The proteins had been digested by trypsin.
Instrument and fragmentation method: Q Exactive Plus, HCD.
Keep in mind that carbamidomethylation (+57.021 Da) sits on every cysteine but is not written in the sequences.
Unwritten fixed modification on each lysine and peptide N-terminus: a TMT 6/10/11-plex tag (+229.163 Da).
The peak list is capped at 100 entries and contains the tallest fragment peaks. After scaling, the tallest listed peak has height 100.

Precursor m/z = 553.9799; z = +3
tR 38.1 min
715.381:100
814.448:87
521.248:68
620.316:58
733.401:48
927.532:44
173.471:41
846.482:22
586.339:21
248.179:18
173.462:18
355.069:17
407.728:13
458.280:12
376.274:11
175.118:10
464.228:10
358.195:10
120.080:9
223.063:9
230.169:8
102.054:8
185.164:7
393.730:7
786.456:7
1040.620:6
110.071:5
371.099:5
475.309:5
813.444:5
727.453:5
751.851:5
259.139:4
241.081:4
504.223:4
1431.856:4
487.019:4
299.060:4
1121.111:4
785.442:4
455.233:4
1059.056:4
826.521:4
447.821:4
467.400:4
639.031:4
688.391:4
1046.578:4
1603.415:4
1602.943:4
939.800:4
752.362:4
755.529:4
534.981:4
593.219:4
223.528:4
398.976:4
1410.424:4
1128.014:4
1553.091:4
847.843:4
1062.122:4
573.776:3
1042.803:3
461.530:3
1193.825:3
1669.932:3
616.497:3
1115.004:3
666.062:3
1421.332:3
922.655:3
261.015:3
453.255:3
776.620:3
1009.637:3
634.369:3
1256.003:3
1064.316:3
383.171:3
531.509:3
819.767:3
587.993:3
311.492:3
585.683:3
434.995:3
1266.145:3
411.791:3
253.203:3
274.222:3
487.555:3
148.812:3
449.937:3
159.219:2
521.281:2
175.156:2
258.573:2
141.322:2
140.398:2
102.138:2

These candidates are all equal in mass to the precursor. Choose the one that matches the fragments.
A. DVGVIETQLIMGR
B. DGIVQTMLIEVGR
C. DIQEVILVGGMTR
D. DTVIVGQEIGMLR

Option C. How many b and y ions match? 1 for A, 2 for B, 12 for C and 1 for D.

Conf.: firm, 99%
Peaks accounted for: 102.054 = immonium E | 175.118 = y1+ | 230.169 = whole tag | 259.139 = y2-NH3+ | 358.195 = y7-H2O++ | 458.280 = b2+ | 464.228 = y4+ | 504.223 = y5-NH3+ | 521.248 = y5+ | 586.339 = b3+ | 620.316 = y6+ | 715.381 = b4+ | 733.401 = y7+ | 786.456 = a5+ | 814.448 = b5+ | 846.482 = y8+ | 927.532 = b6+ | 1040.620 = b7+